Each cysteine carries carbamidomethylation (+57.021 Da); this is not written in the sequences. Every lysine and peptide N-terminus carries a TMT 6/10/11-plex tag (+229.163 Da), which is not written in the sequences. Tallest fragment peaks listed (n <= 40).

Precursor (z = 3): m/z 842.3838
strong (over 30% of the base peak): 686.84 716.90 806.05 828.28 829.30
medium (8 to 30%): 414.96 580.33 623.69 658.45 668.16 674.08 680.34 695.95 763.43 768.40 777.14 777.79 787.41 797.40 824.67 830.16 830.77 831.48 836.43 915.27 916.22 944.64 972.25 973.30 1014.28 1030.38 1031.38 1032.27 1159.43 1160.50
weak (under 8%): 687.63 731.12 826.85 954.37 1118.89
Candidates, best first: {"AEENNSGVESSGYGSPGPTWDR": "90%"}
Modifications: only the fixed ones
Monoisotopic mass: 2524.1305 Da
Error: -0.4 ppm
Share of listed intensity explained: 63%
Bond coverage: 10 of 21
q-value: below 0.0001
Source protein: ATP-dependent RNA helicase A (Dhx9, O70133)
Species: Mus musculus
Measured neutral mass: 2524.130 Da
Stretches of unproven order: A1-S6, G7-V8, S10-G12, P18-W20, D21-R22
Peak assignments: y5 674.08, y6 731.12, y7 828.28, y8 915.27, y9 972.25, y16++ 826.85, b8 1030.38, b9 1159.43, b12++ 695.95, b13++ 777.79, b14++ 806.05, b20++ 1118.89, y9-H2O 954.37, b12-H2O++ 686.84, b13-H2O++ 768.40, p-H2O+++ 836.43, y7 iso1 829.30, y8 iso1 916.22, y9 iso1 973.30, b8 iso1 1031.38, b9 iso1 1160.50

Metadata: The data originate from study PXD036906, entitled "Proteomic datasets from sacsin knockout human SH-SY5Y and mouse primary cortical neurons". The biological source of the sample is Mus musculus. Proteolysis was carried out with trypsin. Which fragmentation method? CID. Fragment tolerance: 0.5 m/z.